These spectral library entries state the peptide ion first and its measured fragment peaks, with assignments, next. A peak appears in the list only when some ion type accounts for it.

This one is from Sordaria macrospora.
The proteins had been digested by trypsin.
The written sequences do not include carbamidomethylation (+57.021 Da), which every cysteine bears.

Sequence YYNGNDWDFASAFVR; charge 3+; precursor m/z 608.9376
    (136.076 39) = immonium Y
    (158.093 2) = y1-NH3
    (159.092 34) = immonium W
    (175.119 18) = y1
    (191.117 4) = internal-FA-CO
    (219.113 4) = internal-FA
    (235.108 4) = internal-DF-CO
    (257.160 7) = y2-NH3
    (263.102 2) = internal-DF
    (274.187 5) = y2
    (286.114 2) = internal-NGN
    (299.139 27) = a2
    (306.145 2) = internal-FAS
    (327.133 9) = b2
    (401.140 10) = internal-NGND
    (421.256 25) = y3
    (441.177 5) = b3
    (492.294 21) = y4
    (498.195 3) = b4
    (579.324 100) = y5
    (650.361 60) = y6
    (710.242 3) = b6-NH3
    (727.267 11) = b6
    (797.431 39) = y7
ID confidence: 99%

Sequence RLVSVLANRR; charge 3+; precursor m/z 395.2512
    (86.097 92) = immonium L/I
    (112.087 32) = immonium R-NH3
    (157.108 6) = y1-H2O
    (158.092 3) = y1-NH3
    (175.119 72) = y1
    (258.655 5) = y4++
    (306.682 5) = y5-NH3++
    (315.196 15) = y5++
    (342.188 4) = internal-ANR
    (369.259 15) = b3
    (389.243 6) = p-H2O+++
    (389.576 94) = p-NH3+++
    (408.246 8) = y7++
    (428.238 22) = y3-NH3
    (438.280 17) = b4-H2O
    (439.268 4) = b4-NH3
    (445.262 6) = y3
    (456.292 57) = b4
    (457.781 30) = y8++
    (499.274 81) = y4-NH3
    (514.322 89) = y9++
    (516.300 16) = y4
    (527.367 34) = a5
    (538.336 10) = b5-NH3
    (555.361 100) = b5
    (612.360 42) = y5-NH3
    (640.448 5) = a6
    (668.442 18) = b6
    (798.453 7) = y7-NH3
    (1009.621 31) = b9
ID confidence: 99%

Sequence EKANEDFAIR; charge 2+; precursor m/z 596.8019
    (84.045 1) = immonium E-H2O
    (84.081 12) = immonium K-NH3
    (86.097 1) = immonium L/I
    (102.055 2) = a1
    (158.093 2) = y1-NH3
    (175.119 19) = y1
    (186.087 1) = internal-AN
    (240.134 49) = b2-H2O
    (258.145 6) = b2
    (271.176 3) = y2-NH3
    (288.203 7) = y2
    (311.170 13) = y5++
    (329.181 14) = b3
    (342.214 2) = y3-NH3
    (359.240 11) = y3
    (425.212 4) = b4-H2O
    (426.196 2) = b4-NH3
    (506.309 36) = y4
    (523.768 1) = y9-NH3++
    (532.280 12) = y9++
    (587.795 27) = p-H2O++
    (588.288 4) = p-NH3++
    (621.335 29) = y5
    (669.279 4) = b6-H2O
    (687.292 1) = b6
    (732.369 6) = y6-H2O
    (750.376 26) = y6
    (847.387 5) = y7-NH3
    (864.415 63) = y7
    (917.445 2) = y8-H2O
    (935.456 100) = y8
ID confidence: 99%